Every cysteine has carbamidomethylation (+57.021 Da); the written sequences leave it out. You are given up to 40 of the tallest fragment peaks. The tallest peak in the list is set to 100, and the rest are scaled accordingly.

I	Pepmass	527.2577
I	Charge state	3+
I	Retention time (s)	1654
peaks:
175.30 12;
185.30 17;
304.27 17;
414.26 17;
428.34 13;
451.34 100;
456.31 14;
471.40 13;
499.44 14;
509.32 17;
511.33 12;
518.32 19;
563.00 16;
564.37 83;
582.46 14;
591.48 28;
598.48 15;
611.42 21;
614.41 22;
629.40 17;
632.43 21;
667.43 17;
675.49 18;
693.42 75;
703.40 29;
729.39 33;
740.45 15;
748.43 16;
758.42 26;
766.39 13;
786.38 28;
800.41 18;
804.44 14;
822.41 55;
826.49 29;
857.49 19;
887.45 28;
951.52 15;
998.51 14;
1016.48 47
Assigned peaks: 175.30 (y1) | 304.27 (y2) | 451.34 (y3) | 564.37 (y4) | 693.42 (y5) | 822.41 (y6) | 951.52 (y7) | 471.40 (b5) | 629.40 (b7) | 758.42 (b8) | 887.45 (b9) | 1016.48 (b10) | 703.40 (b13++) | 675.49 (y5-H2O) | 804.44 (y6-H2O) | 511.33 (b6-NH3) | 740.45 (b8-H2O) | 998.51 (b10-H2O)
Peptide: GKVGEGTEEEIFER
Reliability: 99%
Competing matches: none found
Mods: none
Monoisotopic mass: 1578.7526 Da
Intensity explained: 58%
Backbone bonds with an ion: 8 of 13

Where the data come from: Cell pellet bead-beaten in RIPA buffer; proteins separated on 3-8% Tris-acetate gel, silver-stained, sliced by size range, reduced, alkylated, trypsin-digested in gel; nanoLC-MS/MS on Orbitrap Fusion Lumos. Conditions of this sample: run type: fraction series; organism: Candidatus Nanohaloarchaeum antarcticus with Halorubrum lacusprofundi (enrichment co-culture); material: cells (whole cell protein extract); extract: SDS-PAGE gel slice, in-gel trypsin digest; fraction: gel slice below 52 kDa. Digest: trypsin. Tandem mass spectra were obtained on Orbitrap Fusion Lumos. Fragment masses are of low resolution, good to about 0.5 m/z.